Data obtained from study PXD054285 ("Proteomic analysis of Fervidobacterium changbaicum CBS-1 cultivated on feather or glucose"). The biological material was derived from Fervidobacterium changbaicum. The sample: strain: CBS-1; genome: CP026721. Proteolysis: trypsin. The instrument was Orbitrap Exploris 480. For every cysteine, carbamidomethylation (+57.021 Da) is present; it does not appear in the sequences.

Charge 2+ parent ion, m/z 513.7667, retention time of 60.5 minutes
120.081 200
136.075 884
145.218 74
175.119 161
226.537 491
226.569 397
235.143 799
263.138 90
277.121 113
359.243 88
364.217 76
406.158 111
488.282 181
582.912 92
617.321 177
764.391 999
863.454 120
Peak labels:
175.119: y1 +R
359.243: y3 +LA
488.282: y4 +E
617.321: y5 +E
764.391: y6 +F
863.454: y7 +V
263.138: b2 +YV
235.143: a2
406.158: int. FEE
120.081: Imm-F
136.075: Imm-Y
Top hit: YVFEELAR - 99%
Modifications: none
Calculated monoisotopic mass: 1025.5182 Da
Matched intensity: 75%
Backbone bonds with an ion: 6 of 7
Protein match: ABC transporter substrate-binding protein (CBS1_05495, A0ABX5QRX1)
Position in protein: 88-95
Organism: Fervidobacterium changbaicum
Neutral mass: 1025.519 Da
Peptide ends: one end was not made by the enzyme